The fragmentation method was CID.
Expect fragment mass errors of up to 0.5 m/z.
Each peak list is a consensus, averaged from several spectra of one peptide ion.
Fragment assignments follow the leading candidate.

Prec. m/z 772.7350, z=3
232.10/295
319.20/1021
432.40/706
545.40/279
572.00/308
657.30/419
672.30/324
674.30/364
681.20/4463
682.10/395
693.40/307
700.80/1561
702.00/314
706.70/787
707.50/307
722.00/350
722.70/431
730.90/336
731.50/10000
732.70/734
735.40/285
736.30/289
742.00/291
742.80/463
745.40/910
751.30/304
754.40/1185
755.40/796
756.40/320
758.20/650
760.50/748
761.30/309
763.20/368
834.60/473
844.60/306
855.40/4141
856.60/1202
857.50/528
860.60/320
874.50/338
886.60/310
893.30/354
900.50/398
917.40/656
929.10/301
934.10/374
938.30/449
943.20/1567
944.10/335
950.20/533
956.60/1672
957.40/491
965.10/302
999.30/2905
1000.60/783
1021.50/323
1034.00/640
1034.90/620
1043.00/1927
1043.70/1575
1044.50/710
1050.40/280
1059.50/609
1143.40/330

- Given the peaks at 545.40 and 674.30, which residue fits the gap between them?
  Peak-to-peak difference 128.90; matches glutamate (E), residue mass 129.04.

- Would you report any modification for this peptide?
  Yes, specifically oxidation on M4.

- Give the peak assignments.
  731.50 [y13++]; 681.20 [y12++]; 855.40 [b8]; 999.30 [b18++]; 1043.00 [b19++]; 956.60 [b9]; 943.20 [b17++]; 856.60 [b8 isotope]; 319.20 [y3]; 745.40 [y7]; 432.40 [y4]; 957.40 [b9 isotope]; 674.30 [y6]; 874.50 [y8]; 1021.50 [y9]; 844.60 [y15++]; 232.10 [y2]; 545.40 [y5]

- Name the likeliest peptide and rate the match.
  1. VVPM[Oxidation]ADIITPNQFEAELLSGR - confident

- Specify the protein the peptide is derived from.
  Pyridoxal kinase (Pdxk, O35331), residues 140 to 160.